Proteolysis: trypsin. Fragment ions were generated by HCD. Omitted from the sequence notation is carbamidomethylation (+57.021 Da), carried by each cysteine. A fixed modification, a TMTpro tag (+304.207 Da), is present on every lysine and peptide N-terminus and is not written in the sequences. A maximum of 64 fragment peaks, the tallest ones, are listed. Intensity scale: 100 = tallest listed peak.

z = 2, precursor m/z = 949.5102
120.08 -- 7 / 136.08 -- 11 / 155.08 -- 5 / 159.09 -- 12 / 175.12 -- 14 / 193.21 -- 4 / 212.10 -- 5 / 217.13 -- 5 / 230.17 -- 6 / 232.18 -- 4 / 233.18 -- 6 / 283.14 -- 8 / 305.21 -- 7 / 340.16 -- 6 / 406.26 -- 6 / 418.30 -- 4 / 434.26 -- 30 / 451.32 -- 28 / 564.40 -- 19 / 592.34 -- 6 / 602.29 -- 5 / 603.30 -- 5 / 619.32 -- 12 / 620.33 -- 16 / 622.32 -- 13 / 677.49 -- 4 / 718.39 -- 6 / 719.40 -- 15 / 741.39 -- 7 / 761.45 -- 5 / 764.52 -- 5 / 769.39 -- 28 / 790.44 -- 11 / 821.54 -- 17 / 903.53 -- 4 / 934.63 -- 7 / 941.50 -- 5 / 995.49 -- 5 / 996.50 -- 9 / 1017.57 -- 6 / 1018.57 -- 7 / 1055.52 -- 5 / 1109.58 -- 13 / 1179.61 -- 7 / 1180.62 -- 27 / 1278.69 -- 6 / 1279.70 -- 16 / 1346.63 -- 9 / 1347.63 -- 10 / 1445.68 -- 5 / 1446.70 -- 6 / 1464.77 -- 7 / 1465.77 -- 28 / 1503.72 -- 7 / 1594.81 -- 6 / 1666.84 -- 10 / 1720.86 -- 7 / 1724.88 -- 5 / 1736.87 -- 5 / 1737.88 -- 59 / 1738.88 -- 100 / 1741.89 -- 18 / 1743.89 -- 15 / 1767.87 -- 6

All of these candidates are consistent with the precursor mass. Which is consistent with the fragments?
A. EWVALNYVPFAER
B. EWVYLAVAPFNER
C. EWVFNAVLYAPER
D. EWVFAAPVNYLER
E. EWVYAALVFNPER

The answer is A. Matched fragment ions of the b and y series: 15 for A, 7 for B, 7 for C, 7 for D and 7 for E.

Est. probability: 99%
Explained peaks: imm(F) 120.08, imm(Y) 136.08, imm(W) 159.09, y1 175.12, intact tag 305.21, a1 406.26, b1 434.26, a2 592.34, y5-NH3 602.29, y5 619.32, b2 620.33, y6 718.39, b3 719.40, b4 790.44, b5 903.53, y8 995.49, b6 1017.57, b6 isotope 1018.57, y10 1179.61, b7 1180.62, y11 1278.69, b8 1279.70, y12 1464.77